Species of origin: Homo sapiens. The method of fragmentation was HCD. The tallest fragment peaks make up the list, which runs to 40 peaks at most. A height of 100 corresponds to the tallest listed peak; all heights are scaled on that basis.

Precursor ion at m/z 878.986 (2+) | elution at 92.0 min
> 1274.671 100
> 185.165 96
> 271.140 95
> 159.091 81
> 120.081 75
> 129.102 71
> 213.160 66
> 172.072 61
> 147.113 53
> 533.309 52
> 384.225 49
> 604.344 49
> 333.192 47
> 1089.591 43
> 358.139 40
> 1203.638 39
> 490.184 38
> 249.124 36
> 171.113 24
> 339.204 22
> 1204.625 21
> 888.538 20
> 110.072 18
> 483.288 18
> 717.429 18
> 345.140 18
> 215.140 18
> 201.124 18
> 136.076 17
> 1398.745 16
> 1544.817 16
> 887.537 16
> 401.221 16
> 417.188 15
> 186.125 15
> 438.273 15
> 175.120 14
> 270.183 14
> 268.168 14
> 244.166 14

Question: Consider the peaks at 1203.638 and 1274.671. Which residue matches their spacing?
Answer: Here the gap is 71.033, a match for alanine (A) with its residue mass of 71.037.

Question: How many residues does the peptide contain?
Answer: 17 amino acid residues.

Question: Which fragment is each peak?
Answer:
- y1 +K, 147.113
- y2 +W, 333.192
- y4 +SL, 533.309
- y5 +A, 604.344
- y6 +I, 717.429
- y8 +GL, 887.537
- y10 +SD, 1089.591
- y11 +N, 1203.638
- y12 +A, 1274.671
- y15 +GNV, 1544.817
- b2 +LV, 213.160
- b3 +G, 270.183
- b4 +N, 384.225
- b5 +V, 483.288
- y1-H2O, 129.102
- a2, 185.165
- internal VA, 171.113
- internal GN, 172.072
- internal SL, 201.124
- internal VGN, 271.140
- immonium W, 159.091

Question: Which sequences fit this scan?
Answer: LVGNVANSDGLIASLWK (almost certain, 99%)

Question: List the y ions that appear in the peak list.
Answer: y1, y2, y4, y5, y6, y8, y10, y11, y12 and y15.